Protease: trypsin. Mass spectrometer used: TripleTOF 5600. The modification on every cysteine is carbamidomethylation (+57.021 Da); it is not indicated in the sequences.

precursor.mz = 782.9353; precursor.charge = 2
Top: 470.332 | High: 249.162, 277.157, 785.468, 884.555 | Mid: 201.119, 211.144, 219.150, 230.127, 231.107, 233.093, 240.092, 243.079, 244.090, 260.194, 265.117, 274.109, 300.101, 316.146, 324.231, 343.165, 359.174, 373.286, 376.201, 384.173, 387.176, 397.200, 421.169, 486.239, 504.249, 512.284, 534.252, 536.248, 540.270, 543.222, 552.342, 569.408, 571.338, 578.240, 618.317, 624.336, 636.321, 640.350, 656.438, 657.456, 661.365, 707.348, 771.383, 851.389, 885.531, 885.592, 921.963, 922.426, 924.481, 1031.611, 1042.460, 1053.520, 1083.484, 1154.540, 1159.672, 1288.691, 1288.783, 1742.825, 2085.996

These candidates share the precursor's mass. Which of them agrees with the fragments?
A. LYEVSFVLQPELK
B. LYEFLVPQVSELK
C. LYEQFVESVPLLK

Candidate C, LYEQFVESVPLLK. Counting the matched b and y ions gives 4 for A, 4 for B and 12 for C.

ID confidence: 99%
Fragment assignments: 260.19 y2; 373.29 y3; 470.33 y4; 569.41 y5; 656.44 y6; 785.47 y7; 884.56 y8; 1031.61 y9; 1159.67 y10; 1288.69 y11; 277.16 b2; 534.25 b4; 571.34 y10-H2O++; 249.16 a2; 211.14 int. PL; 421.17 int. YEQ